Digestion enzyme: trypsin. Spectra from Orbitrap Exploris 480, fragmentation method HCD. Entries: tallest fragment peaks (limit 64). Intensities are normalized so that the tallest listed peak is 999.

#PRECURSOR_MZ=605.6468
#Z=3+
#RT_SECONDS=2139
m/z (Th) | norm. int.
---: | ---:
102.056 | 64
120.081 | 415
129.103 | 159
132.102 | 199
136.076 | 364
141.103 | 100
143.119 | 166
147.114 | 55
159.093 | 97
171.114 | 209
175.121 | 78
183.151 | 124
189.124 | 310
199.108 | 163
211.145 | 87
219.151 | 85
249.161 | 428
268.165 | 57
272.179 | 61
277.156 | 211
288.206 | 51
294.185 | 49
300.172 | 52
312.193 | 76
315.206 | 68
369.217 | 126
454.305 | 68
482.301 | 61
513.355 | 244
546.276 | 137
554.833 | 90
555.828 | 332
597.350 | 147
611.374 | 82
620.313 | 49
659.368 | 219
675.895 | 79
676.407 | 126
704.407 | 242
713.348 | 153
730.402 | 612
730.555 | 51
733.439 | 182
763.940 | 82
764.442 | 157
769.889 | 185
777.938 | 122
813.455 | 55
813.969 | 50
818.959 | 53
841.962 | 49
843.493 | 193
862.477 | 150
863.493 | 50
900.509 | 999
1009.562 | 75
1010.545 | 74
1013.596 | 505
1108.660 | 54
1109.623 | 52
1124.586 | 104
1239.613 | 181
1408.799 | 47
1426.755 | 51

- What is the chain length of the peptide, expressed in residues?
  Peptide length = 14 residues.

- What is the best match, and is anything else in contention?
  1. IYLWDDFEGYPLRK | 0.99

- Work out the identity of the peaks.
  147.114,y1
513.355,y4
676.407,y5
733.439,y6
862.477,y7
1009.562,y8
1124.586,y9
1239.613,y10
620.313,y10²⁺
713.348,y11²⁺
769.889,y12²⁺
277.156,b2
129.103,y1-H2O
249.161,a2
102.056,imm(E)
120.081,imm(F)
136.076,imm(Y)
159.093,imm(W)
Apparently also in the isolation window: TPLGIALNWAR (2+), giving y1 175.121, b2 199.108, b3 312.193, b4 369.217, b5 482.301, y5 659.368, y6 730.402, y7 843.493, y8 900.509, y9 1013.596